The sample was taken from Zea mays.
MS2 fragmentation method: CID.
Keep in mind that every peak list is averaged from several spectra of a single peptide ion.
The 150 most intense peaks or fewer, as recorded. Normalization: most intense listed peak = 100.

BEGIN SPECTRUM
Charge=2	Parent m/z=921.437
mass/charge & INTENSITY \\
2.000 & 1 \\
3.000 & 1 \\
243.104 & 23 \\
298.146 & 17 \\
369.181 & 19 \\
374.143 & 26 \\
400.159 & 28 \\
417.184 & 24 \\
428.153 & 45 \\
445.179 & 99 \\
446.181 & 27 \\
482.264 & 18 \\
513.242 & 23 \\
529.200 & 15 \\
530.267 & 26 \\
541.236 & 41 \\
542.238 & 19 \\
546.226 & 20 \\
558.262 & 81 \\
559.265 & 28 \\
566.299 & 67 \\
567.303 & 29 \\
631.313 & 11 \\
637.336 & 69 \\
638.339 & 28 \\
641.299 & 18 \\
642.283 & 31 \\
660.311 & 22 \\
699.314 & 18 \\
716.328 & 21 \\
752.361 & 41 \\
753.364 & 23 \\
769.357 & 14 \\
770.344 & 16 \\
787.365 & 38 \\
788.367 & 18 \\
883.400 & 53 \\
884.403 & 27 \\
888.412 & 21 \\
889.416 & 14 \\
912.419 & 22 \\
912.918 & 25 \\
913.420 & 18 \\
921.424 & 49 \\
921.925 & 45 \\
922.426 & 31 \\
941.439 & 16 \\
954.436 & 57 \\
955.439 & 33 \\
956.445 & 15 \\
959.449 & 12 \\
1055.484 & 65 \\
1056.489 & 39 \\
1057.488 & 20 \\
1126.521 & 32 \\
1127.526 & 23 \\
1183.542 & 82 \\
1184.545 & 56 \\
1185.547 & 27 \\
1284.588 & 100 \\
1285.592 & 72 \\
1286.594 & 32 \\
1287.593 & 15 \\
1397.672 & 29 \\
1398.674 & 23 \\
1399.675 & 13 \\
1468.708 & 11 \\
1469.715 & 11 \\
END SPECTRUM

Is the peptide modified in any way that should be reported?
None to report.

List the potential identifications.
GANMAITGATAMDAPFFR (0.99)

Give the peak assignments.
566.30 y4; 637.34 y5; 752.36 y6; 883.40 y7; 954.44 y8; 1055.48 y9; 1126.52 y10; 1183.54 y11; 1284.59 y12; 1397.67 y13; 1468.71 y14; 243.10 b3; 374.14 b4; 445.18 b5; 558.26 b6; 716.33 b8; 787.37 b9; 888.41 b10; 959.45 b11; 428.15 b5-NH3; 541.24 b6-NH3; 641.30 b7-H2O; 642.28 b7-NH3; 769.36 b9-H2O; 770.34 b9-NH3; 941.44 b11-H2O; 417.18 a5; 530.27 a6; 912.42 prec-H2O++; 921.42 prec++; 446.18 b5 isotope; 542.24 b6-NH3 isotope; 559.27 b6 isotope; 567.30 y4 isotope; 638.34 y5 isotope; 753.36 y6 isotope; 788.37 b9 isotope; 884.40 y7 isotope; 889.42 b10 isotope; 912.92 prec-H2O++ isotope; 913.42 prec-H2O++ 2nd isotope; 921.93 prec++ isotope; 922.43 prec++ 2nd isotope; 955.44 y8 isotope; 956.45 y8 2nd isotope; 1056.49 y9 isotope; 1057.49 y9 2nd isotope; 1127.53 y10 isotope; 1184.55 y11 isotope; 1185.55 y11 2nd isotope; 1285.59 y12 isotope; 1286.59 y12 2nd isotope; 1287.59 y12 3rd isotope; 1398.67 y13 isotope; 1399.68 y13 2nd isotope; 1469.72 y14 isotope

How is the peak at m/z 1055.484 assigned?
You are looking at y9 at m/z 1055.484, which corresponds to the last 9 residues (TAMDAPFFR), charge 1+.

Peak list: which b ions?
b3, b4, b5, b6, b8, b9, b10 and b11.

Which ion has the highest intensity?
The ion observed at m/z 1284.588 is y12. It represents the last 12 residues (TGATAMDAPFFR), charge 1+.